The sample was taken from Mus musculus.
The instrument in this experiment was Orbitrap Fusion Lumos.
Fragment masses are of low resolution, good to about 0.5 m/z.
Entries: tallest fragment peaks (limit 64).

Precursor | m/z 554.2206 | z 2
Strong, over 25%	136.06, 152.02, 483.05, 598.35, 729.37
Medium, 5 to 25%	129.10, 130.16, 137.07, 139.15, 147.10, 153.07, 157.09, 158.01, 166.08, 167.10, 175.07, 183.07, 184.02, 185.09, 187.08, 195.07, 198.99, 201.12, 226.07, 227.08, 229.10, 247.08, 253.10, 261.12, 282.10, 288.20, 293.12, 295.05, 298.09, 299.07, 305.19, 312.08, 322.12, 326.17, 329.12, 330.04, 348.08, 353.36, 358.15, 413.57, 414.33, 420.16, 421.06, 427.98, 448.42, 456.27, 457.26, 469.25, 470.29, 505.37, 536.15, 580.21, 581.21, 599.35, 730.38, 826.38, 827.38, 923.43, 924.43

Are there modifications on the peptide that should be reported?
Yes, the peptide is modified: phosphorylation on S2.

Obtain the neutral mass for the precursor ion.
1106.427 Da, from (m/z − 1.00728) × 2.

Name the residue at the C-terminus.
R, arginine.

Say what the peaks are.
175.07,y1+ +R
322.12,y2+ +F
469.25,y3+ +F
598.35,y4+ +E
729.37,y5+ +M
826.38,y6+ +P
282.10,b2+ +NS(ph)
157.09,y1-H2O+
158.01,y1-NH3+
305.19,y2-NH3+
580.21,y4-H2O+
448.42,y7-H3PO4++
184.02,b2-H3PO4+
505.37,precursor-H3PO4++
470.29,y3+ 13C
730.38,y5+ 13C

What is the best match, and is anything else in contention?
NS(ph)PMEFFR
Certainty: 0.99